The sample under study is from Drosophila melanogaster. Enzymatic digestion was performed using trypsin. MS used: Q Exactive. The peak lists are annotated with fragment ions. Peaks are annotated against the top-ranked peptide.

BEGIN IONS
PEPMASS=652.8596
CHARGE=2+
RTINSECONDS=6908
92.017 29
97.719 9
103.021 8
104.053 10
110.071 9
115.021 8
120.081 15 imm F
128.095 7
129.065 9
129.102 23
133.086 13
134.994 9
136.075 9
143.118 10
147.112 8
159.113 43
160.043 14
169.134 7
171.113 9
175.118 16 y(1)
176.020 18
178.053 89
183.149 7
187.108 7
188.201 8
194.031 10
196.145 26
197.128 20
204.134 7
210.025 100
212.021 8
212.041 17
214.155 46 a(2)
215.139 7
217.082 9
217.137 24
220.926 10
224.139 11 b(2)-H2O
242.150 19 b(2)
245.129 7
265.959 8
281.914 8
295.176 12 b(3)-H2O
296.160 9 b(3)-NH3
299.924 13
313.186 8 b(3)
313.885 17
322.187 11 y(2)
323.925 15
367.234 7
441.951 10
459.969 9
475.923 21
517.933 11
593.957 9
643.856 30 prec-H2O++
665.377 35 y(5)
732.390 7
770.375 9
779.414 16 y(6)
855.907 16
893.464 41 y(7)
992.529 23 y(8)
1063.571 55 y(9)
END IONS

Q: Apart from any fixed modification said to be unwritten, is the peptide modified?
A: No, none.

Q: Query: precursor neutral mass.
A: By the relation M = (m/z − 1.00728) × 2, M is 1303.705 Da.

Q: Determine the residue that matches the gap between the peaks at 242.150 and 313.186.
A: The gap equals 71.036 and corresponds to alanine (A), which has a residue mass of 71.037.

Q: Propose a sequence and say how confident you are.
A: QIAVNNPFVFR
ID confidence: 0.99

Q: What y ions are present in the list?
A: y1, y2, y5, y6, y7, y8 and y9.

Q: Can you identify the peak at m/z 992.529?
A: At m/z 992.529 the ion is y(8), which denotes the last 8 residues (VNNPFVFR), charge 1+.

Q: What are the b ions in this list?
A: b2 and b3.